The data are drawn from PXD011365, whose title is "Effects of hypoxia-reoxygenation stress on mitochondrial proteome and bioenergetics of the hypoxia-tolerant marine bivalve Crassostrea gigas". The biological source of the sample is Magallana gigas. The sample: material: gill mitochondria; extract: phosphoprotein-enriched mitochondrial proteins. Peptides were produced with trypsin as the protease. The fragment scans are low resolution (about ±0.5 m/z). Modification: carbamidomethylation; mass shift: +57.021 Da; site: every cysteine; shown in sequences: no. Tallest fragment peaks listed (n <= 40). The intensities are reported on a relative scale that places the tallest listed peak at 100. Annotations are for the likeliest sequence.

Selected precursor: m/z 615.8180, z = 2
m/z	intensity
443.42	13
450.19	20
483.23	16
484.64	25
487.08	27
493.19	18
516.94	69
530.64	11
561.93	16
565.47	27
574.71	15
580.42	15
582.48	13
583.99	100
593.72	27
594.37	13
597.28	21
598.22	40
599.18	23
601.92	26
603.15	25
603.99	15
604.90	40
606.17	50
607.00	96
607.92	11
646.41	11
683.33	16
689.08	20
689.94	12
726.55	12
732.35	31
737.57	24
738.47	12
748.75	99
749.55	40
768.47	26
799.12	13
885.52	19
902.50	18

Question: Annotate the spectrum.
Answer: 748.75 y6; 885.52 y7; 443.42 y7++; 516.94 y8++; 565.47 y9++; 483.23 b4; 580.42 b5; 607.00 parent-H2O++

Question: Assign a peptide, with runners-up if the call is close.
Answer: TPM(ox)HPIYISR
Confidence: firm
Close rivals: nothing close

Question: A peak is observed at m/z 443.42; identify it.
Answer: The identity of the m/z 443.42 peak is y7++: the last 7 residues (HPIYISR), charge 2+.

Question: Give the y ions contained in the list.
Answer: y6, y7, y8 and y9.

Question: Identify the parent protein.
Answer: Sushi, von Willebrand factor type A, EGF and pentraxin domain-containing protein 1 (A0A8W8JQB4), residues 407 to 416 (not unique: other genes encoding it, 2).

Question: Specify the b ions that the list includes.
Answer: b4 and b5.